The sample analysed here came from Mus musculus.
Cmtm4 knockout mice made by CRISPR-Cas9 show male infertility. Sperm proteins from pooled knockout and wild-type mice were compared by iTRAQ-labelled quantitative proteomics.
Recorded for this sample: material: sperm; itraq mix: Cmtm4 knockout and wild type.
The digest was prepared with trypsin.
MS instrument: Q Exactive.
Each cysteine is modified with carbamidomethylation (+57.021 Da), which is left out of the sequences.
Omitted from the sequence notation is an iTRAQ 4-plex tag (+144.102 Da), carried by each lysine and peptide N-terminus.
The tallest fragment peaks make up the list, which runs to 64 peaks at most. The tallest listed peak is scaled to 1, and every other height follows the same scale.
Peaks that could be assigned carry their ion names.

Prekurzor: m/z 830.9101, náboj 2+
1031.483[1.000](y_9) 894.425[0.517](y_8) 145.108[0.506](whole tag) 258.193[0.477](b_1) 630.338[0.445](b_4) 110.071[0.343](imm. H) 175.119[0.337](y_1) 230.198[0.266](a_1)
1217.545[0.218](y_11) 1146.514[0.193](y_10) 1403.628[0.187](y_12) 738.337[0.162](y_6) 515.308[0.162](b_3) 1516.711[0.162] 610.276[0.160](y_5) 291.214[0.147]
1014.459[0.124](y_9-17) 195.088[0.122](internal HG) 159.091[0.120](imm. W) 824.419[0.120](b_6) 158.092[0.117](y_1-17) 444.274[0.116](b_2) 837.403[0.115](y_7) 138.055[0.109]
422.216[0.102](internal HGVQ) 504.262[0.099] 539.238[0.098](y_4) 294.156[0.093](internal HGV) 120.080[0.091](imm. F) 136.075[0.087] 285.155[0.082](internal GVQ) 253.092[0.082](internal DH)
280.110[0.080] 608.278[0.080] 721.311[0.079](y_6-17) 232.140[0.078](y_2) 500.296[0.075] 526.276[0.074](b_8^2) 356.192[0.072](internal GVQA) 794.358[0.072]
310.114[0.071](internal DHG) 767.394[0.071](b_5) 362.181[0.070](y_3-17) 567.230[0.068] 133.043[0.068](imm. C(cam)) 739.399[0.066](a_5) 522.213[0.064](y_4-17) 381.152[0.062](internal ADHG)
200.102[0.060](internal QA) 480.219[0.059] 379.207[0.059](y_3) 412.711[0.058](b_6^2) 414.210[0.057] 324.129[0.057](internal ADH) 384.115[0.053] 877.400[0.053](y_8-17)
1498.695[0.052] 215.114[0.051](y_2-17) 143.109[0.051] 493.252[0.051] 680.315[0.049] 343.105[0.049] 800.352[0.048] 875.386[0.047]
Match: LWADHGVQACFGR, probability 99%
Elemental formula: C71[13C]3H109N22[15N]O19S; Calculated mass: 1659.8062 Da; Mass error: -0.3 ppm; Bonds covered: 12 of 12; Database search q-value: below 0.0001; From protein: Guanine nucleotide-binding protein G(i) subunit alpha-2 (Gnai2, P08752); Neutral mass: 1659.806 Da; Residues the ladder does not order: none